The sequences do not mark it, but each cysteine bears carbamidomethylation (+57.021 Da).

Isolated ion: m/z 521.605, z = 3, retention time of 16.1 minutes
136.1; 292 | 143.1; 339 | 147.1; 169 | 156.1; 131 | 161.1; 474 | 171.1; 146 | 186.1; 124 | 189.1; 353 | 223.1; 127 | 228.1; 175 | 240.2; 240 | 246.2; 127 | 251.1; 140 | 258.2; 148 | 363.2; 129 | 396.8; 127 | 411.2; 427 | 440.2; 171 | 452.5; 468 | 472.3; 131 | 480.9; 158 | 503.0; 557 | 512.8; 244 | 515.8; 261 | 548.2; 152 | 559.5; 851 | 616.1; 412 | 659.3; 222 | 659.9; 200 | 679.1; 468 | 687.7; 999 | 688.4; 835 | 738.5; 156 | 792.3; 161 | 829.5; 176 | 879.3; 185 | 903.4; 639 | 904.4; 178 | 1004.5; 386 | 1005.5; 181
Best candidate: STGSLLTPTRGESEK
Match probability: 99%
Theoretical neutral mass: 1561.7948 Da | Matched intensity: 64% | Species: Homo sapiens | Precursor neutral mass: 1561.793 Da | Residues whose order the peaks leave open: P8-E12, S13-E14
Fragment annotation: y1 (147.1); y3 (363.2); y8 (903.4); y8++ (452.5); y9 (1004.5); y9++ (503.0); y10++ (559.5); y11++ (616.1); y11+++ (411.2); y12++ (659.3); y12+++ (440.2); y13++ (687.7); y14++ (738.5); b2 (189.1); b3 (246.2); y2-H2O (258.2); b2-H2O (171.1); b3-H2O (228.1); a2 (161.1); parent-H2O+++ (515.8); y8 isotope (904.4); y9 isotope (1005.5)

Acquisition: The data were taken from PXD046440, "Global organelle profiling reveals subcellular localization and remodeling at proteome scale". Species in the dataset: Homo sapiens and Human coronavirus OC43. Digestion enzyme: trypsin. Instrument and fragmentation method: Orbitrap Fusion Lumos, HCD. Expect fragment mass errors of up to 0.5 m/z.